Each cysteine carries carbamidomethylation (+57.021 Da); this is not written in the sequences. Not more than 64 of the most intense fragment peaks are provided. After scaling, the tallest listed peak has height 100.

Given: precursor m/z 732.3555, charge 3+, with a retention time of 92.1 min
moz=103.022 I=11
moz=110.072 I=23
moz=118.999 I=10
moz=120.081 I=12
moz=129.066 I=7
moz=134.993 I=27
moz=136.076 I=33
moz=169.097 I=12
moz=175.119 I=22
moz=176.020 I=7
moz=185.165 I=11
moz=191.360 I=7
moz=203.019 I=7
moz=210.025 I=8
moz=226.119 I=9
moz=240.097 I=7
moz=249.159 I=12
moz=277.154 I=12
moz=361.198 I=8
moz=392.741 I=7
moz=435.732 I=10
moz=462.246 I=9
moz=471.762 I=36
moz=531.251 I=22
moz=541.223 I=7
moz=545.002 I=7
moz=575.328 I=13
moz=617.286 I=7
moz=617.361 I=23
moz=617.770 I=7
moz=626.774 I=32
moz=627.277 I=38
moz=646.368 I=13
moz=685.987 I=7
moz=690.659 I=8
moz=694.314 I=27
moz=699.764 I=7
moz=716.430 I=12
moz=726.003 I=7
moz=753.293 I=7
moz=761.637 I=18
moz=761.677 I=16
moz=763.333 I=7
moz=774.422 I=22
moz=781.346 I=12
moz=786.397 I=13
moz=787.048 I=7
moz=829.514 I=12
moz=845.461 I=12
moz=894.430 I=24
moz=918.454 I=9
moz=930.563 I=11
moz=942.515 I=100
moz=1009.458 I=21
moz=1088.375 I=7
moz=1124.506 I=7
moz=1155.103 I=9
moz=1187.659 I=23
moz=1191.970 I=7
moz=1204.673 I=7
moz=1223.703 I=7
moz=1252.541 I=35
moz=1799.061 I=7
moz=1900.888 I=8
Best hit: RSTADYSLDNEPAQALTWR isolated at M+1 (prob. 0.90)
Modifications: none
Molecular formula: C94H144N28O33
Calculated mass: 2193.0451 Da
Matched intensity: 53%
Cleavages seen: 13 of 18
Fragment matches:
imm(Y)	136.076
int PA	169.097
y1	175.119
y2	361.198
y3	462.246
y8²⁺	471.762
b5	531.251
y4	575.328
b11-H2O²⁺	617.770
b11²⁺	626.774
b11²⁺ isotope	627.277
y5	646.368
b6	694.314
b7-H2O	763.333
y6	774.422
b7	781.346
y7	845.461
b8	894.430
y8	942.515
b9	1009.458
b11	1252.541

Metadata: Origin (species): Homo sapiens. Sample conditions: strain: U2OS; material: cells; extract: SUMO-modified peptides enriched; method: Q Exactive HF, unfractionated; fraction: unfractionated. Proteolysis was carried out with trypsin. Fragmentation by HCD.